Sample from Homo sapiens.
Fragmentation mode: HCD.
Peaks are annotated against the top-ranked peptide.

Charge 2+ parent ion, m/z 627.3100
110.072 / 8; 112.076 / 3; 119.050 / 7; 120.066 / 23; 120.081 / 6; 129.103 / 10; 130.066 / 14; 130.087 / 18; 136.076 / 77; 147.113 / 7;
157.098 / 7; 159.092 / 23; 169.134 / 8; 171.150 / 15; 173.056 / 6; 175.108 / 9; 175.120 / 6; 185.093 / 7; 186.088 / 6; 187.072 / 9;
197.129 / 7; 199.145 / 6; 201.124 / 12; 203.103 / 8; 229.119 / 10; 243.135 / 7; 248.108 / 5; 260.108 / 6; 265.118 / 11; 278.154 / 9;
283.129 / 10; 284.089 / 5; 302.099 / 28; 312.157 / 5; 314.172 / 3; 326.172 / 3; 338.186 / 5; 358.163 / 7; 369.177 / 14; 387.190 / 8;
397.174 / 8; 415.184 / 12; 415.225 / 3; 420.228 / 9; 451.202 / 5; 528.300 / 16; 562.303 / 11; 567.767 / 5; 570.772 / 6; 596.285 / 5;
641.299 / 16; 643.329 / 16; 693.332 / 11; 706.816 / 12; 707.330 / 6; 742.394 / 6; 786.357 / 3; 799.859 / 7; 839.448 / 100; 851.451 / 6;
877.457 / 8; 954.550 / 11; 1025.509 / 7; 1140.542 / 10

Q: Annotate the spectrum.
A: [(147.113, "y(1) +K"), (278.154, "y(2) +M"), (528.300, "y(4) +LH"), (643.329, "y(5) +D"), (742.394, "y(6) +V"), (839.448, "y(7) +P"), (420.228, "y(7)++"), (1025.509, "y(9) +GE"), (1140.542, "y(10) +N[+0.9840]"), (570.772, "y(10)++"), (229.119, "b(2) +LN[+0.9840]"), (415.184, "b(4) +GE"), (129.103, "y(1)-H2O"), (130.087, "y(1)-NH3"), (397.174, "b(4)-H2O"), (201.124, "a(2)"), (387.190, "a(4)"), (284.089, "internal N[+0.9840]GE-H2O"), (302.099, "internal N[+0.9840]GE"), (312.157, "internal PVD"), (326.172, "internal EPV"), (562.303, "internal PVDLH"), (110.072, "immonium H")]

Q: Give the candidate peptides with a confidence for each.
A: LN[+0.9840]GEPVDLHMK (90%)

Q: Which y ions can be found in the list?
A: y1, y2, y4, y5, y6, y7, y9 and y10.

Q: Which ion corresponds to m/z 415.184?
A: The peak at m/z 415.184 is b(4): the first 4 residues (LNGE), charge 1+.

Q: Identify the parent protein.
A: Phosphatidate phosphatase LPIN3 (LPIN3, Q9BQK8), residues 69 to 79.